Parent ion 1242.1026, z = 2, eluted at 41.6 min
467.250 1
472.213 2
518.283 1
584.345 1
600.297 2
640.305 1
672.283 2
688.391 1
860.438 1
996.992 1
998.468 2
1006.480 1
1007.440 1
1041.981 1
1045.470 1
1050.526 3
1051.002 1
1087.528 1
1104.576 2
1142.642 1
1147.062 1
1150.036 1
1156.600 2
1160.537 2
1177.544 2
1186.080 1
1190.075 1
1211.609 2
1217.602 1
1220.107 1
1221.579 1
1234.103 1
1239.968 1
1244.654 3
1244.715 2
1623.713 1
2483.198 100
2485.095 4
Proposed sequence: TALDAGADEYIMKPFDGDIIEAK
Est. probability: 0.90
Next best: none in contention
Molecular formula: C110H171N25O38S
Calculated mass: 2482.1938 Da
Error: -1.3 ppm
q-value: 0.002
Species: Caulobacter vibrioides
Stretches of unproven order: T1-A5, G6-A7, D8-Y10, I11-K13, P14-F15, D16-G17, D18-K23
Fragment assignments:
- 600.297: b7
- 688.391: y6
- 860.438: y8
- 1006.480: y18^2+
- 1007.440: b10
- 1087.528: y10-NH3
- 1104.576: y10
- 1147.062: y21-H2O^2+
- 1160.537: b22-NH3^2+
- 2483.198: prec

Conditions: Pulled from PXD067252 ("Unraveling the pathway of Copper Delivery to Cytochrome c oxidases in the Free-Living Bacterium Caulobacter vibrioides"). organism=Caulobacter vibrioides NA1000. Experimental condition: strain: NA1000; material: whole cells. Digestion protease: trypsin. Instrument for these spectra: timsTOF Pro.